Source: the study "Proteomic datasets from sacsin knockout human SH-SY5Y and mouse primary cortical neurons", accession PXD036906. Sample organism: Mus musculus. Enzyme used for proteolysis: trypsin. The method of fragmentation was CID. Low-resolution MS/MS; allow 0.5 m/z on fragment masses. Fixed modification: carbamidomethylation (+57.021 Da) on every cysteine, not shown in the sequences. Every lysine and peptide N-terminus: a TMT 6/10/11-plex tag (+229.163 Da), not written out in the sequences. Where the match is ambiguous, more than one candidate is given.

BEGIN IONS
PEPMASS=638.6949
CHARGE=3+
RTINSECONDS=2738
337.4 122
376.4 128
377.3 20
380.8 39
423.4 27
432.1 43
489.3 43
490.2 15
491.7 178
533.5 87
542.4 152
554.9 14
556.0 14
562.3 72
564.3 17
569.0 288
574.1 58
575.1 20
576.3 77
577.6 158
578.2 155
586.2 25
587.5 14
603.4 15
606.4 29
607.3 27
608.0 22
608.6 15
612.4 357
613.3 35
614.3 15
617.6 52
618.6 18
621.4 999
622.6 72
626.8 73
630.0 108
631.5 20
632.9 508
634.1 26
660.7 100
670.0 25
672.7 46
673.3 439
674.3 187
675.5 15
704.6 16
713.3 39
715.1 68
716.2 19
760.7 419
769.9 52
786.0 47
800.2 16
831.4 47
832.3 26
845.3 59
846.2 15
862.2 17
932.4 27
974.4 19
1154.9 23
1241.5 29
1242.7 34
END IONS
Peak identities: 376.4 [y1] | 489.3 [y2] | 576.3 [y3] | 673.3 [y4] | 337.4 [y4++] | 760.7 [y5] | 380.8 [y5++] | 831.4 [y6] | 932.4 [y7] | 491.7 [b7++] | 542.4 [b8++] | 577.6 [b9++] | 1241.5 [b10] | 621.4 [b10++] | 670.0 [b11++] | 769.9 [b13++] | 533.5 [b8-H2O++] | 569.0 [b9-H2O++] | 612.4 [b10-H2O++] | 632.9 [precursor-H2O+++] | 377.3 [y1 isotope] | 490.2 [y2 isotope] | 674.3 [y4 isotope] | 832.3 [y6 isotope]
Possible peptides:
1. LQHGSTETASPSIK (prob. 99%)
Modified residues: only the fixed ones | Theoretical neutral mass: 1913.0624 Da | Mass error: +0.3 ppm | Matched intensity: 74% | Backbone bonds with an ion: 7 of 13 | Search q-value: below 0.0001 | Source protein: Neuron navigator 1 (Nav1, Q8CH77) | Position in protein: 1254-1267 | Protein's organism: Mus musculus | Order not fixed by the main ion series: L1-E7